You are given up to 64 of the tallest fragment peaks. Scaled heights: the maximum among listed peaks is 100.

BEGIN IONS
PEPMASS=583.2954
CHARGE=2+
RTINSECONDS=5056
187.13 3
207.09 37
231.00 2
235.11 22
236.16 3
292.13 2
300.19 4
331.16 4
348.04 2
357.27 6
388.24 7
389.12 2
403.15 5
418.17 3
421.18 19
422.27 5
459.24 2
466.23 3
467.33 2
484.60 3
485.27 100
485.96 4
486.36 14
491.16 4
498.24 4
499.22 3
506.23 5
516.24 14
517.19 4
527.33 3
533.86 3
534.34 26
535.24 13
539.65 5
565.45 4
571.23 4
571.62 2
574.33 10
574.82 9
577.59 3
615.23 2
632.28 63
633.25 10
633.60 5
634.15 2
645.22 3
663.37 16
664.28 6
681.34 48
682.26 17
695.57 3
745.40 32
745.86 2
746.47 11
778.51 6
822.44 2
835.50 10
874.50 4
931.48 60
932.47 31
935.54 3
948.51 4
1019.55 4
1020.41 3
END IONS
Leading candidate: SFGELFPGPSK
Match confidence: almost certain
Mods: none
Share of listed intensity explained: 76%
Protein's organism: Prymnesium parvum
Order not fixed by the main ion series: S1-F2, P9-S10
Fragment assignments: a2 (207.09), b2 (235.11), b3 (292.13), y3 (331.16), y4 (388.24), y4 M+1 (389.12), b4-H2O (403.15), b4 (421.18), b4 M+1 (422.27), y9++ (466.23), y5 (485.27), a5 (506.23), b5-H2O (516.24), b5-H2O M+1 (517.19), b5 (534.34), parent-H2O++ (574.33), y6 (632.28), y6 M+1 (633.25), b6-H2O (663.37), b6-H2O M+1 (664.28), b6 (681.34), b6 M+1 (682.26), y7 (745.40), b7 (778.51), b8 (835.50), y8 (874.50), y9 (931.48), b10 (1019.55), b10 M+1 (1020.41)

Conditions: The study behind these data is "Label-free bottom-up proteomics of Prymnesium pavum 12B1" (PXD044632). The sample material stems from Prymnesium parvum. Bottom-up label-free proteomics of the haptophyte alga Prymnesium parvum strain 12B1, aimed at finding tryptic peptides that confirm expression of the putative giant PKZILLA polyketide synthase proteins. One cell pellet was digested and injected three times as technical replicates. Conditions of this sample: strain: 12B1; material: lyophilized cell pellet; extract: tryptic peptides (urea/SDS lysate). The enzyme used for digestion was trypsin. Setup: Orbitrap Fusion, CID. Fragment masses are of low resolution, good to about 0.5 m/z.